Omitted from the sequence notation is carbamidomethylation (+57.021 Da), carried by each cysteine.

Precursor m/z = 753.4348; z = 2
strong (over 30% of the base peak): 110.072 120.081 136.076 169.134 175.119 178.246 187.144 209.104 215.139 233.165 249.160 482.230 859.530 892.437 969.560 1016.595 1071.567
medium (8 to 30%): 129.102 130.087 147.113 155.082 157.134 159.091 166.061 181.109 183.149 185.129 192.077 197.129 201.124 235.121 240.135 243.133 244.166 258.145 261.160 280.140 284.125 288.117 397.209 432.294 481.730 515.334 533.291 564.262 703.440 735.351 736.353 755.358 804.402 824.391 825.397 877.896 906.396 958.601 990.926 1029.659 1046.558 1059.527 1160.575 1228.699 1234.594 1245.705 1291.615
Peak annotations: y1 +K = 147.113, y7 = 703.440, y9 +GV = 859.530, y10 +V = 958.601, y13 +SEA = 1245.705, b2 +LF = 261.160, y1-H2O = 129.102, y1-NH3 = 130.087, y13-NH3 = 1228.699, a2 = 233.165, immonium F = 120.081
Likeliest peptide: LFSEAVGVTGIALTK
Confidence: 90%
Molecular formula: C69H116N16O21
Theoretical neutral mass: 1504.8501 Da
Precursor mass error: +3.3 ppm
Bonds covered: 5 of 14
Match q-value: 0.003
Precursor neutral mass: 1504.855 Da
Residues whose order the peaks leave open: L1-F2, S3-A5, G7-V8, T9-T14

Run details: Sample species: Moorella thermoacetica ATCC 39073. Conditions of this sample: strain: ATCC 39073. Enzymatic digestion was performed using trypsin. Setup: Orbitrap Fusion Lumos, HCD.